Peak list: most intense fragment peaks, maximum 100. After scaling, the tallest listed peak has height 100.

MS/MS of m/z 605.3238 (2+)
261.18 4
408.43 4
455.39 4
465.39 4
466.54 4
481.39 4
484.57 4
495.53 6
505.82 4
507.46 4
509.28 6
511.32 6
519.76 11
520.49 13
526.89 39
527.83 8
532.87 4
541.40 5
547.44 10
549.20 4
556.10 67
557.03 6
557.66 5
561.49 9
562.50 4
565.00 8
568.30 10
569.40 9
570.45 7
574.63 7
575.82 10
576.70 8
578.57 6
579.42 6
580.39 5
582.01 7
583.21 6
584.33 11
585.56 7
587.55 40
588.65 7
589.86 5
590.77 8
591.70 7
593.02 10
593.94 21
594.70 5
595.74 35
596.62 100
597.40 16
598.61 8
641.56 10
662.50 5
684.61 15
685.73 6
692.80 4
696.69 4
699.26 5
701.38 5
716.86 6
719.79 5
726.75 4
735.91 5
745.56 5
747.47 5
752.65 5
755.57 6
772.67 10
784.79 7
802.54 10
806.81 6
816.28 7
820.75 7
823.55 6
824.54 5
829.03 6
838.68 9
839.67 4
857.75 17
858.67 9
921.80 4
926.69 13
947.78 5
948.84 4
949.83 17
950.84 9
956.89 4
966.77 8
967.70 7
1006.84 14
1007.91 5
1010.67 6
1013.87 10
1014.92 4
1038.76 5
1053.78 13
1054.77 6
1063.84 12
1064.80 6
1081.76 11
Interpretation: RPVGTSFGFGGK [0.99]
Calculated mass: 1208.6302 Da; Error: +2.3 ppm; Bonds covered: 8 of 11; Stretches of unproven order: G4-F7
Identified fragments:
- 596.62: precursor-H2O++
- 949.83: b9
- 857.75: y9
- 1006.84: b10
- 1053.78: y11
- 1063.84: b11
- 802.54: b8
- 950.84: b9 13C
- 858.67: y9 13C
- 1054.77: y11 13C
- 1064.80: b11 13C
- 1007.91: b10 13C
- 745.56: b7
- 956.89: y10
- 465.39: y5
- 408.43: y4

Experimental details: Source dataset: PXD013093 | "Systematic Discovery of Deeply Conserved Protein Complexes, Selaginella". Origin (species): Selaginella moellendorffii. Experimental condition: run type: fraction series; material: green tissue; extract: native protein extract, size exclusion chromatography; fraction: SEC fraction 12. Cleaved with trypsin. Instrument of acquisition: Orbitrap Fusion Lumos. Fragment m/z values are accurate only to about 0.5.